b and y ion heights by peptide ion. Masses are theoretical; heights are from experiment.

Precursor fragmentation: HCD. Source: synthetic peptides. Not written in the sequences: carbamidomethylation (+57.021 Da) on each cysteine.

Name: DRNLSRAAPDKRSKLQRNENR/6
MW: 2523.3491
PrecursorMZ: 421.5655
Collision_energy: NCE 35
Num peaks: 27
175.119 9 y1
272.135 10 b2
289.162 15 y2
310.502 4 y7 3+
344.678 10 y5 2+
353.200 1 y8 3+
371.701 15 b6 2+
382.211 3 y9 3+
386.178 10 b3
407.220 10 b7 2+
408.707 51 y6 2+
418.204 3 y3
434.245 13 y10 3+
442.738 21 b8 2+
465.249 28 y7 2+
476.943 34 y11 3+
491.265 22 b9 2+
499.262 3 b4
515.285 10 y12 3+
529.297 2 y8 2+
532.247 3 y4
532.629 4 b14 3+
547.636 6 y13 3+
548.778 100 b10 2+
571.315 1 y14 3+
572.813 3 y9 2+
594.994 1 y15 3+

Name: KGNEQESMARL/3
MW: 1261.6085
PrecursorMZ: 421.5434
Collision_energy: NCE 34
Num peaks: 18
132.102 24 y1
186.124 10 b2
215.108 1 b4 2+
245.644 3 y4 2+
279.138 3 b5 2+
288.203 13 y2
289.160 3 y5 2+
300.167 17 b3
343.659 1 b6 2+
359.240 100 y3
429.209 23 b4
490.281 67 y4
539.253 8 y9 2+
557.268 19 b5
577.313 85 y5
686.310 10 b6
706.355 26 y6
773.342 4 b7

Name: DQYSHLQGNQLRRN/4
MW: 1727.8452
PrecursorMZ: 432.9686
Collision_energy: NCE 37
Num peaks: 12
133.061 49 y1
244.093 10 b2
289.162 4 y2
412.562 28 y10 3+
429.239 27 y7 2+
441.573 22 y11 3+
493.268 50 y8 2+
495.927 2 y12 3+
532.938 7 b13 3+
549.810 100 y9 2+
618.339 15 y10 2+
661.855 13 y11 2+

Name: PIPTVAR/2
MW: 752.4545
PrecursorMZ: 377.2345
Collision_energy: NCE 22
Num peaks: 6
211.144 20 b2
272.166 28 y5 2+
345.224 1 y3
446.272 3 y4
543.325 100 y5
656.409 1 y6

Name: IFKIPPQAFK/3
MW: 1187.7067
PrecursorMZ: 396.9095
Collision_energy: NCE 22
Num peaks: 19
147.113 5 y1
261.160 9 b2
294.181 4 y2
295.668 2 y5 2+
300.199 7 b5 2+
344.195 24 y6 2+
348.726 4 b6 2+
365.218 15 y3
389.255 38 b3
400.737 2 y7 2+
412.755 3 b7 2+
464.784 38 y8 2+
493.277 10 y4
502.339 10 b4
538.319 100 y9 2+
590.330 22 y5
599.392 6 b5
687.382 93 y6
800.466 30 y7

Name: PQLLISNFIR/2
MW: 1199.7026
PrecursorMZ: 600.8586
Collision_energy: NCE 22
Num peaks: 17
175.119 8 y1
226.119 79 b2
288.203 3 y2
339.203 50 b3
435.271 4 y3
452.287 38 b4
549.314 10 y4
552.332 11 y9 2+
565.371 24 b5
636.346 50 y5
652.403 4 b6
749.430 55 y6
862.515 59 y7
913.514 2 b8
975.599 100 y8
1026.598 4 b9
1103.657 7 y9

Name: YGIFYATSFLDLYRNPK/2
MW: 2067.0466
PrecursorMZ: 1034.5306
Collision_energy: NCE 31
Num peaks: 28
147.113 9 y1
221.092 36 b2
244.166 48 y2
334.176 100 b3
358.208 18 y3
481.245 30 b4
514.310 30 y4
644.308 12 b5
677.373 36 y5
712.880 12 y12 2+
715.345 12 b6
790.457 79 y6
794.412 30 y13 2+
816.393 6 b7
867.946 55 y14 2+
903.425 3 b8
905.484 48 y7
924.488 9 y15 2+
952.999 9 y16 2+
1018.568 42 y8
1165.636 45 y9
1252.668 64 y10
1278.604 6 b11
1353.716 91 y11
1424.753 88 y12
1587.817 39 y13
1734.885 12 y14
1824.896 6 b15

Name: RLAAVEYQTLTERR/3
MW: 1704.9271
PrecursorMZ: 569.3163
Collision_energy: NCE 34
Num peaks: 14
166.114 100 y2 2+
175.119 45 y1
388.225 9 y6 2+
412.267 27 b4
511.335 36 b5
533.786 45 y8 2+
561.310 18 y4
640.378 100 b6
718.878 27 y12 2+
766.415 18 b13 2+
775.420 73 y13 2+
803.441 27 b7
931.500 9 b8
1375.722 18 b12